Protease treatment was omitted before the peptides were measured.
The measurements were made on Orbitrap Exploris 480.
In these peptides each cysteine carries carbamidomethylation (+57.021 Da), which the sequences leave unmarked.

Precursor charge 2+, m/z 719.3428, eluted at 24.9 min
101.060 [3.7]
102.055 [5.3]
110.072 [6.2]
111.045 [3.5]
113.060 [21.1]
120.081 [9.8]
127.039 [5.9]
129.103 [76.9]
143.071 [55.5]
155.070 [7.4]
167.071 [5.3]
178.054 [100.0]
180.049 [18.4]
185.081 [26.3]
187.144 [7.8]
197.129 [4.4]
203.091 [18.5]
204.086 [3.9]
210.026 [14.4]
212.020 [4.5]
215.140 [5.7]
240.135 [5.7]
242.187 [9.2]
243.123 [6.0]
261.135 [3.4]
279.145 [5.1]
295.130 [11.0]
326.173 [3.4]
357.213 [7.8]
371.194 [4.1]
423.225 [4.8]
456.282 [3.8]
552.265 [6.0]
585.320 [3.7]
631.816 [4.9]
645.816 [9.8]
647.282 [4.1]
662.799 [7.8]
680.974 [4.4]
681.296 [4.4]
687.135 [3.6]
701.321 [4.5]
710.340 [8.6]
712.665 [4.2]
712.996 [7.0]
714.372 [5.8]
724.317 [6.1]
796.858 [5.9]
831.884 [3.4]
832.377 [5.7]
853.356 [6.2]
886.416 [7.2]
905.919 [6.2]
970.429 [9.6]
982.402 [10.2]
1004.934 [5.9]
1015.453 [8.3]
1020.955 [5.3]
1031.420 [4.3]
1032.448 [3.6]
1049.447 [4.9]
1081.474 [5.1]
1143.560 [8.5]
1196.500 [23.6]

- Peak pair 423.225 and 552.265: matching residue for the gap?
  Difference 129.040, in line with glutamate (E) (residue mass 129.043).

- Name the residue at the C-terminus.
  Glutamate (E).

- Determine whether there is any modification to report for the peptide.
  No modification to report.

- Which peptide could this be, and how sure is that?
  LKDVEEGDEKFE (confidence 99%)

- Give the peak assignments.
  {"295.130": "y(2)", "423.225": "y(3)", "552.265": "y(4)", "724.317": "y(6)", "853.356": "y(7)", "982.402": "y(8)", "1081.474": "y(9)", "1196.500": "y(10)", "662.799": "y(11)++", "242.187": "b(2)", "357.213": "b(3)", "456.282": "b(4)", "585.320": "b(5)", "714.372": "b(6)", "886.416": "b(8)", "1015.453": "b(9)", "1143.560": "b(10)", "645.816": "b(11)++", "710.340": "parent-H2O++", "102.055": "imm(E)", "120.081": "imm(F)"}

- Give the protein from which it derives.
  Ribosome maturation protein SBDS (SBDS, Q9Y3A5), residues 239 to 250.

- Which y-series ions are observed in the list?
  y2, y3, y4, y6, y7, y8, y9, y10 and y11.

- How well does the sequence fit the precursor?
  Calculation gives m/z 719.3408, hence an error of +2.7 ppm.

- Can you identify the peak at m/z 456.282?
  m/z 456.282 is labelled b(4), which refers to the first 4 residues (LKDV), charge 1+.